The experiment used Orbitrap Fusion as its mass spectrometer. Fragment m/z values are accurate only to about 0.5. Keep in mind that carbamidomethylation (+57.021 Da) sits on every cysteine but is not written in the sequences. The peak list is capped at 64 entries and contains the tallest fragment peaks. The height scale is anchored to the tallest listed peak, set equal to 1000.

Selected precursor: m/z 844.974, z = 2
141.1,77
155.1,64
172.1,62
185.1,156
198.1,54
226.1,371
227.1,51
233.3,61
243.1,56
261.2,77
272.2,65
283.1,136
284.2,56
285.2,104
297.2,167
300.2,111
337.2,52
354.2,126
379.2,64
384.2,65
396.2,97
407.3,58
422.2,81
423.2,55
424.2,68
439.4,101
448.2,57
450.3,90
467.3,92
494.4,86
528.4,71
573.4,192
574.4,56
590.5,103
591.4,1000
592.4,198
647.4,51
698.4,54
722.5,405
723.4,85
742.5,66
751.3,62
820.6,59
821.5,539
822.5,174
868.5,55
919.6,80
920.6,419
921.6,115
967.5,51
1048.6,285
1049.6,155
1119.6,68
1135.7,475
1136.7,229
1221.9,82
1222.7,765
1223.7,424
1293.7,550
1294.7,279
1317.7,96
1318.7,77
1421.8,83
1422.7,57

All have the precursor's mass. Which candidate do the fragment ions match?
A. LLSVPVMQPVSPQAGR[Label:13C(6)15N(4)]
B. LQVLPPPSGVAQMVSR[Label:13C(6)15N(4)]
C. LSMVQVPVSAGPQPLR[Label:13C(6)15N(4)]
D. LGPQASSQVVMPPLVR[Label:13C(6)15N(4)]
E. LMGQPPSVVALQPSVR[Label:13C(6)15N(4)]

LGPQASSQVVMPPLVR[Label:13C(6)15N(4)], candidate D.

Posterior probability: 99%
Interpreted peaks: 185.1 y1; 284.2 y2; 379.2 b4-NH3; 396.2 b4; 439.4 a5; 450.3 b5-NH3; 467.3 b5; 494.4 y4; 573.4 y5-H2O; 591.4 y5; 592.4 y5 isotope; 647.4 y12 2+; 722.5 y6; 723.4 y6 isotope; 821.5 y7; 822.5 y7 isotope; 868.5 b9; 920.6 y8; 921.6 y8 isotope; 967.5 b10; 1048.6 y9; 1049.6 y9 isotope; 1135.7 y10; 1136.7 y10 isotope; 1222.7 y11; 1223.7 y11 isotope; 1293.7 y12; 1294.7 y12 isotope; 1421.8 y13; 1422.7 y13 isotope